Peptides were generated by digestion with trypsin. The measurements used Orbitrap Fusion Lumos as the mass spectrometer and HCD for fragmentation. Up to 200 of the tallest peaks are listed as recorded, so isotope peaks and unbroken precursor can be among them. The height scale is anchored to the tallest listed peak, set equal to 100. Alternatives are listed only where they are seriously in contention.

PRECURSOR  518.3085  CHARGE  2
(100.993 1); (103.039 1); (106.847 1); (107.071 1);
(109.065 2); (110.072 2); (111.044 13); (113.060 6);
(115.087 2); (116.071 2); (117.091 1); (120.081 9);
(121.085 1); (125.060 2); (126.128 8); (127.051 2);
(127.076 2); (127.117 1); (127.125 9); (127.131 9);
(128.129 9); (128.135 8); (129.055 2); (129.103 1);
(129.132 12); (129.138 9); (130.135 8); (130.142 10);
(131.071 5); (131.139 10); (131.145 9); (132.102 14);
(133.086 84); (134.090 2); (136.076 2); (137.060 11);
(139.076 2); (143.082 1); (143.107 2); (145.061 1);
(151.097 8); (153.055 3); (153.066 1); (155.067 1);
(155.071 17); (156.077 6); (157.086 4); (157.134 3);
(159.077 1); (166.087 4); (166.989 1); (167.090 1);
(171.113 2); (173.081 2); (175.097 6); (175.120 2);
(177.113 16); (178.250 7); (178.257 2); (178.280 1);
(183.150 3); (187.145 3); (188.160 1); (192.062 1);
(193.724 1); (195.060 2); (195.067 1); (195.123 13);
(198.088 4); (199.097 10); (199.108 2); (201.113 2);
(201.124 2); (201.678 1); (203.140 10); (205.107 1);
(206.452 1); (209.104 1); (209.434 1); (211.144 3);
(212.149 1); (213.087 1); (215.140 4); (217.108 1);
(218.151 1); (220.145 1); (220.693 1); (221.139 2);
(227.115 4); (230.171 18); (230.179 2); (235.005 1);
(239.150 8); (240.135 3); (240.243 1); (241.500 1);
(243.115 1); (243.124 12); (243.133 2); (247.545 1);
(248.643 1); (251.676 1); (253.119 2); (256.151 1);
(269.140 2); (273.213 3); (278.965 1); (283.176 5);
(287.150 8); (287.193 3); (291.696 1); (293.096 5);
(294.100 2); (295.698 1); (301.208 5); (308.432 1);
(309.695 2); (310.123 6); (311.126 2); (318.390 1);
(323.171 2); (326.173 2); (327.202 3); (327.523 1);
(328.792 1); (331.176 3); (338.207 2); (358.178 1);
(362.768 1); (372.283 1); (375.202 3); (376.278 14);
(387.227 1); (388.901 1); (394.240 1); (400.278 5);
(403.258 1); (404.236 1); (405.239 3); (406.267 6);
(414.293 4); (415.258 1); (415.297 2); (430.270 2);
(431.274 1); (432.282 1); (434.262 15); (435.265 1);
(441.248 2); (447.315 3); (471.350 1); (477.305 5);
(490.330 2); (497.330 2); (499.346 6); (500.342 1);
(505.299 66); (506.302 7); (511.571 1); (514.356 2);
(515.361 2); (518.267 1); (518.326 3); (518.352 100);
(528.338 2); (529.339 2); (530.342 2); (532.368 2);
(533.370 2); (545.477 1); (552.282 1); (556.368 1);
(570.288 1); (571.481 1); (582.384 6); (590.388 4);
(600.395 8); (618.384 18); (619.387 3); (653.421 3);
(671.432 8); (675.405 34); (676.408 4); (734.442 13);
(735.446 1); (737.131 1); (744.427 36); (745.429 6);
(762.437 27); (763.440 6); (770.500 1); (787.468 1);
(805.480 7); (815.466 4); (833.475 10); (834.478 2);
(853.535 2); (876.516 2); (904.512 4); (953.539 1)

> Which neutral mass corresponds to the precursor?
From (m/z − 1.00728) × 2 we get 1034.602 Da.

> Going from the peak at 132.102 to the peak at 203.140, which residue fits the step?
Measured gap 71.038 versus residue mass 71.037: a match to alanine (A).

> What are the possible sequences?
[+229.1629]-GFAIGSAAL
How sure: confident, 99%

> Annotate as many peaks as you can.
120.081	imm. F
121.085	imm. F iso1
126.128	reporter
127.125	reporter
127.131	reporter
128.129	reporter
128.135	reporter
129.132	reporter
129.138	reporter
130.135	reporter
130.142	reporter
131.139	reporter
131.145	reporter
132.102	y1
203.140	y2
230.171	cleaved tag
287.193	b1
406.267	a2
434.262	b2
435.265	b2 iso1
477.305	a3
505.299	b3
506.302	b3 iso1
590.388	a4
618.384	b4
619.387	b4 iso1
675.405	b5
676.408	b5 iso1
734.442	a6
735.446	a6 iso1
744.427	b6-H2O
745.429	b6-H2O iso1
762.437	b6
763.440	b6 iso1
805.480	a7
815.466	b7-H2O
833.475	b7
834.478	b7 iso1
876.516	a8
904.512	b8